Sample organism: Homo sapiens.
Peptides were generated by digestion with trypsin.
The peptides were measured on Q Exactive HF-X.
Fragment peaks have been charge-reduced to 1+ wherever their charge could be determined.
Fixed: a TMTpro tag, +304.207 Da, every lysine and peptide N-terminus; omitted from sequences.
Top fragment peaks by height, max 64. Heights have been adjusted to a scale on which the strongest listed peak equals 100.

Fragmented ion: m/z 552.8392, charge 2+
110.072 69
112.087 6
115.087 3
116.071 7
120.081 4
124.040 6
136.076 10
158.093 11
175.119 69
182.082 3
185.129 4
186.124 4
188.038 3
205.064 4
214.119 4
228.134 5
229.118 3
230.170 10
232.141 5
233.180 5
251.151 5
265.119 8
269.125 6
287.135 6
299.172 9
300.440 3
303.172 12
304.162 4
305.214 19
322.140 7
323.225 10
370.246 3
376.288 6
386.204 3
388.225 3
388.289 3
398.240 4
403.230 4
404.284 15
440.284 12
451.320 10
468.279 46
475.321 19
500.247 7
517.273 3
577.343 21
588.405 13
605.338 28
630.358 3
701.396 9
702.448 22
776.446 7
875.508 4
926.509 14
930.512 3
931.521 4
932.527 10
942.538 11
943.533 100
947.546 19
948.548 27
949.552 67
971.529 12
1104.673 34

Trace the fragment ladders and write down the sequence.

With m/z 552.8392 and charge 2+, the precursor has a neutral mass of 1103.664 Da.

y-ion ladder, read starting at the C-terminus, from H2O plus a proton (19.018):
y1 175.119: +156.101 = R
y2 304.162: +129.043 = E
y3 403.230: +99.068 = V
y4 517.273: +114.043 = N
y5 630.358: +113.085 = L/I
y6 701.396: +71.038 = A
Taking the last y ion from MH+ leaves 403.28 = V with the terminal +304.21

b ladder, starting at 1.007 for a proton, read from the N-terminus:
b1 404.284: +403.277 = V with the terminal +304.21
b2 475.321: +71.037 = A
b3 588.405: +113.084 = L/I
b4 702.448: +114.043 = N
Gap from the last b ion to MH+ - H2O: 384.21 = a gap, not read here

Record: peptide VALNVER, matched; mass 1103.662 Da, calculated. Caveat: nothing in these steps tells L from I.

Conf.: 99%
Fragment assignments: R-NH3 immonium (112.087) | y1-NH3 (158.093) | y1 (175.119) | y2-NH3 (287.135) | internal ALN (299.172) | y2 (304.162) | intact tag (305.214) | a1 (376.288) | y3-NH3 (386.204) | internal ALNV (398.240) | y3 (403.230) | b1 (404.284) | b2 (475.321) | y4-NH3 (500.247) | y4 (517.273) | b3 (588.405) | y5 (630.358) | y6 (701.396) | b4 (702.448) | prec (1104.673)